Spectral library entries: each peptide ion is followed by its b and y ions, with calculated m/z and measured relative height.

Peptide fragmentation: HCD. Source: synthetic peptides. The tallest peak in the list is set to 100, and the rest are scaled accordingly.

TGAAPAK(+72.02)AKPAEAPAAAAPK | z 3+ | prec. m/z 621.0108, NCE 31
BEGIN PEAKS
1192.668 4% <y13>
1121.631 5% <y12>
993.536 35% <y11>
880.489 13% <y19²⁺>
868.489 2% <b9>
851.978 4% <y18²⁺>
825.446 3% <y9>
816.459 22% <y17²⁺>
780.941 52% <y16²⁺>
732.414 6% <y15²⁺>
696.896 5% <y14²⁺>
696.404 2% <y8>
669.357 2% <b7>
625.367 18% <y7>
596.838 3% <y13²⁺>
528.314 1% <y6>
497.272 3% <y11²⁺>
457.277 10% <y5>
386.240 10% <y4>
315.203 6% <y3>
313.187 6% <y7²⁺>
301.151 15% <b4>
244.166 58% <y2>
230.114 100% <b3>
159.076 64% <b2>
147.113 34% <y1>
END PEAKS

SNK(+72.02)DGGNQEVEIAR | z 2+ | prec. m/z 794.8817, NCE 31
BEGIN PEAKS
1387.681 6% <y12>
1230.523 3% <b11>
1187.565 100% <y11>
1101.481 1% <b10>
1072.538 93% <y10>
1015.517 30% <y9>
1002.412 1% <b9>
958.495 11% <y8>
844.452 28% <y7>
751.366 26% <y13²⁺>
745.311 4% <b7>
716.394 30% <y6>
694.344 12% <y12²⁺>
672.307 6% <b12²⁺>
594.286 4% <y11²⁺>
587.351 40% <y5>
574.247 3% <b5>
517.225 18% <b4>
488.283 75% <y4>
437.188 1% <b8²⁺>
402.198 66% <b3>
359.240 44% <y3>
246.156 66% <y2>
202.082 24% <b2>
175.119 82% <y1>
END PEAKS

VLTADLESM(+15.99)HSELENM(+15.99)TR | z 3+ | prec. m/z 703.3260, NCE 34
BEGIN PEAKS
1004.951 27% <y17²⁺>
948.409 100% <y16²⁺>
829.430 7% <b8>
786.367 3% <b14²⁺>
666.288 5% <y5>
385.245 11% <b4>
314.207 23% <b3>
213.160 49% <b2>
212.105 4% <y3²⁺>
175.119 35% <y1>
END PEAKS

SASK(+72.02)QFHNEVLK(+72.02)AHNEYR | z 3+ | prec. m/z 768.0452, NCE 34
BEGIN PEAKS
1584.802 5% <b13>
1581.777 5% <y12>
1513.765 5% <b12>
1444.718 27% <y11>
1330.675 26% <y10>
1313.648 22% <b11>
1201.632 18% <y9>
1200.564 22% <b10>
1108.048 2% <y17²⁺>
1102.564 51% <y8>
1101.496 30% <b9>
1072.530 17% <y16²⁺>
1064.508 7% <b17²⁺>
1029.014 11% <y15²⁺>
989.480 68% <y7>
972.453 11% <b8>
928.956 10% <y14²⁺>
864.926 21% <y13²⁺>
861.434 2% <b14²⁺>
858.410 8% <b7>
792.904 5% <b13²⁺>
791.392 31% <y12²⁺>
789.364 100% <y6>
722.863 9% <y11²⁺>
721.352 5% <b6>
718.327 78% <y5>
665.841 3% <y10²⁺>
601.320 4% <y9²⁺>
600.786 2% <b10²⁺>
581.268 43% <y4>
574.283 4% <b5>
551.786 7% <y8²⁺>
551.252 12% <b9²⁺>
495.244 17% <y7²⁺>
486.730 3% <b8²⁺>
467.225 12% <y3>
446.225 4% <b4>
395.186 10% <y6²⁺>
359.667 27% <y5²⁺>
338.182 52% <y2>
246.108 6% <b3>
175.119 34% <y1>
159.076 33% <b2>
END PEAKS